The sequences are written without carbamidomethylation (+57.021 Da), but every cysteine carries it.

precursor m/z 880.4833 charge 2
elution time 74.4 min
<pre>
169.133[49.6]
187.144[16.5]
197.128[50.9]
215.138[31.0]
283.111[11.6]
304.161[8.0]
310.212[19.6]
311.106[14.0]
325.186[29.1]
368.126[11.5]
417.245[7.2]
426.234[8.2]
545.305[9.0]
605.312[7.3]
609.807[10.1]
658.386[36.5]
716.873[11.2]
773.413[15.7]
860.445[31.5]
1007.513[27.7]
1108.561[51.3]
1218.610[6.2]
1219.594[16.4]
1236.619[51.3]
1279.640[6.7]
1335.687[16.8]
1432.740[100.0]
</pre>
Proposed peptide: ITIPVQTFSN(deam)LQIRE
Match confidence: 99%
Molecular formula: C79H130N20O25 | Calculated monoisotopic mass: 1758.9516 Da | Explained intensity: 85% | Cleavages seen: 12 of 14 | Taxon: Homo sapiens | Neutral mass: 1758.952 Da | Stretches of unproven order: I1-T2, R14-E15
Fragment ions:
a2 187.144
b2-H2O 197.128
b2 215.138
y2 304.161
b3-H2O 310.212
internal PVQ 325.186
y3 417.245
internal PVQT 426.234
y4 545.305
y10-H2O^2 609.807
y5 658.386
y12^2 716.873
y6 773.413
y7 860.445
y8 1007.513
y9 1108.561
y10-H2O 1218.610
y10-NH3 1219.594
y10 1236.619
y11 1335.687
y12 1432.740

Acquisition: Sample source (organism): Homo sapiens. Sample details: clinical group: histologically normal; time: adult; material: spinal cord; extract: basic reversed-phase peptide fractionation; method: basic reversed-phase fractionation, LTQ Orbitrap Elite; fraction: 21. Dissociation method: HCD.